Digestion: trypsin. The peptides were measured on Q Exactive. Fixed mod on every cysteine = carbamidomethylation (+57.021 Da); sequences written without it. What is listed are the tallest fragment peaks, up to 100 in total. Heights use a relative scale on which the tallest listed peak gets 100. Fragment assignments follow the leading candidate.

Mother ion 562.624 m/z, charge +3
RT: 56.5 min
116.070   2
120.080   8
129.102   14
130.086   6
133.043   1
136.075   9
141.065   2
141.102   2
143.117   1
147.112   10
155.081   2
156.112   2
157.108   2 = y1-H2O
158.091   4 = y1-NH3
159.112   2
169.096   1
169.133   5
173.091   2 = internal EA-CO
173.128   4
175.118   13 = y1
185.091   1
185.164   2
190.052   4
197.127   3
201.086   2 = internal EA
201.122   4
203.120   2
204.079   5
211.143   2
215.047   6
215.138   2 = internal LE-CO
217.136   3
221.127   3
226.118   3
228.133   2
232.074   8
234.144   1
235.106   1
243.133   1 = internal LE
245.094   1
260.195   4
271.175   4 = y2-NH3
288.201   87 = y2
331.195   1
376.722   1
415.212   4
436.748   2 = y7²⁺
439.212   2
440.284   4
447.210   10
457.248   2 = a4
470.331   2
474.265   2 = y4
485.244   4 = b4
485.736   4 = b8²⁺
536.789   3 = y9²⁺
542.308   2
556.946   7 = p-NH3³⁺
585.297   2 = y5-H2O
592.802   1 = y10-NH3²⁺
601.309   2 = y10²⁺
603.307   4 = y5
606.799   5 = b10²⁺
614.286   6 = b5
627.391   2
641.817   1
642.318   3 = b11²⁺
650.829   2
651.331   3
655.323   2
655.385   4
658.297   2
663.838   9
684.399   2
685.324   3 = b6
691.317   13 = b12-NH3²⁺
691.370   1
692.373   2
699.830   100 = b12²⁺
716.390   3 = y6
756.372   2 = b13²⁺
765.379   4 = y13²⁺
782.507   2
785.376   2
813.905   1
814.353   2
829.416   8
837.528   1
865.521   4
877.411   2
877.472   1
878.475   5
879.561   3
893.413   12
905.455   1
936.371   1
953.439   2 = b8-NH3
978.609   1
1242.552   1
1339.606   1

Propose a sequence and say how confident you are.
{"RAQEEAERLEADLR": "99%"}

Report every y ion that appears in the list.
y1, y2, y4, y5, y6, y7, y9, y10 and y13.

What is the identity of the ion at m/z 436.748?
It is y7²⁺ at m/z 436.748: the last 7 residues (RLEADLR), charge 2+.

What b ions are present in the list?
b4, b5, b6, b8, b10, b11, b12 and b13.